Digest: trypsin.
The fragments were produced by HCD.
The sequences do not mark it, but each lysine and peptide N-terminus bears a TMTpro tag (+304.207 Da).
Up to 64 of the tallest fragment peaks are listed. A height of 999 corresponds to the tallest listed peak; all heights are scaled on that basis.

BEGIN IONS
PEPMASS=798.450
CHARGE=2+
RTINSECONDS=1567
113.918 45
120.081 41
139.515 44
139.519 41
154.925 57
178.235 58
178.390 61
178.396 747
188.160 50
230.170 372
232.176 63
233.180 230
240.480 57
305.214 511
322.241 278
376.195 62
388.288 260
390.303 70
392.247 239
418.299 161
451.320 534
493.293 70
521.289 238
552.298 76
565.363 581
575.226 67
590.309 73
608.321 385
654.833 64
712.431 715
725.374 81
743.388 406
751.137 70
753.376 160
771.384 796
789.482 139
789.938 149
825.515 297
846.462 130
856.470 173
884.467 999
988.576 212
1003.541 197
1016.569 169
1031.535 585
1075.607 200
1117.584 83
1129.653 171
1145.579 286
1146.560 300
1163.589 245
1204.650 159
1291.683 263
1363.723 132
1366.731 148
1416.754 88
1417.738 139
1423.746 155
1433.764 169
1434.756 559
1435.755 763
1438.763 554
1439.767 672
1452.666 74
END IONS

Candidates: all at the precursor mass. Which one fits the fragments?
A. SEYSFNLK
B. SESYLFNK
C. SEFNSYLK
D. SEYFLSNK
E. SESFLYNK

The peptide is SESYLFNK (B). Matched b and y fragment ions: 8 for A, 14 for B, 6 for C, 8 for D and 10 for E.

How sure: secure, 99%
Peak annotations:
m/z 884.467: b5
m/z 771.384: b4
m/z 712.431: y3
m/z 1031.535: b6
m/z 565.363: y2
m/z 451.320: y1
m/z 305.214: cleaved tag
m/z 743.388: a4
m/z 608.321: b3
m/z 825.515: y4
m/z 1145.579: b7
m/z 392.247: b1
m/z 521.289: b2
m/z 988.576: y5
m/z 1075.607: y6
m/z 1003.541: a6
m/z 856.470: a5
m/z 753.376: b4-H2O
m/z 1204.650: y7
m/z 789.938: parent-NH3++
m/z 1117.584: a7
m/z 590.309: b3-H2O
m/z 493.293: a2
m/z 120.081: imm F